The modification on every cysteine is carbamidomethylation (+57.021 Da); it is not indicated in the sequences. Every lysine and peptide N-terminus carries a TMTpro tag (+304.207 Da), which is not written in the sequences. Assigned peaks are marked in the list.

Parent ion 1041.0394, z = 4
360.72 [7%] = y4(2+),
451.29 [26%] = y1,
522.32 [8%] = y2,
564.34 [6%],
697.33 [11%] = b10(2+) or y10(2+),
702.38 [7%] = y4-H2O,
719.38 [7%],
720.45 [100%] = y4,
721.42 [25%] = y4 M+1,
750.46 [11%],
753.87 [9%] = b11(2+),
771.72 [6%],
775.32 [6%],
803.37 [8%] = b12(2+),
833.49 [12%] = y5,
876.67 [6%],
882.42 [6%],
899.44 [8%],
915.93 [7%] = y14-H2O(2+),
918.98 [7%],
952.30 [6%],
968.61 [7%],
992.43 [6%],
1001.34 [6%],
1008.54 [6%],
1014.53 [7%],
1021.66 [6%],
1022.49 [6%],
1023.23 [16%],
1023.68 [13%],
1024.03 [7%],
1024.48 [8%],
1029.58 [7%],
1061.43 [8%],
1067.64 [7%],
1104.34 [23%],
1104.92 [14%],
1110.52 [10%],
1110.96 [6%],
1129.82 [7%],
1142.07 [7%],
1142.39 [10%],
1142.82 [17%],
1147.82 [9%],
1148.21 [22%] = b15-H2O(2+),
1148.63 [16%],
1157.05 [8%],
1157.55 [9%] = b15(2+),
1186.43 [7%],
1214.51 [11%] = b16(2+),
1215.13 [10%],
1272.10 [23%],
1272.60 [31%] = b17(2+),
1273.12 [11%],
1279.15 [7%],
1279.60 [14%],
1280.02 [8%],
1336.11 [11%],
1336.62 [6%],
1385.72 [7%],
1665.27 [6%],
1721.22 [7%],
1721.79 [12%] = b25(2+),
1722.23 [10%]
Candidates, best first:
* ALDELM[Oxidation]DGDIIVFQKDDPENDNSELPTAK - high, 90%
Modified residues: oxidation on M6; Intensity explained: 41%; Bonds covered: 9 of 28; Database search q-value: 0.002; Source protein: Ubiquitin carboxyl-terminal hydrolase 7 (USP7, Q93009); Position in protein: 756-784; Neutral mass: 4160.128 Da; Order not fixed by the main ion series: A1-I11, F13-K15, P18-E24, P26-T27

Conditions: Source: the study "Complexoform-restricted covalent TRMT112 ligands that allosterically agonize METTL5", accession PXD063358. The sample under study is from Homo sapiens. Sample details: strain: Ramos; material: cells; extract: streptavidin enrichment of probe-labelled proteins (protein-directed ABPP); method: TMT multiplex, MS3, Orbitrap; multiplexed conditions: DMSO or competitors FWG-1A, FWG-1B, FWG-2A, FWG-2B (50 µM, 3 h) followed by alkyne probes FWG-3A, FWG-3B, FWG-4A, FWG-4B (10 µM, 1 h); fraction: 05. Proteins were cut into peptides with trypsin. Precursors were fragmented using CID. Fragments were measured at unit resolution, so match them within 0.5 m/z.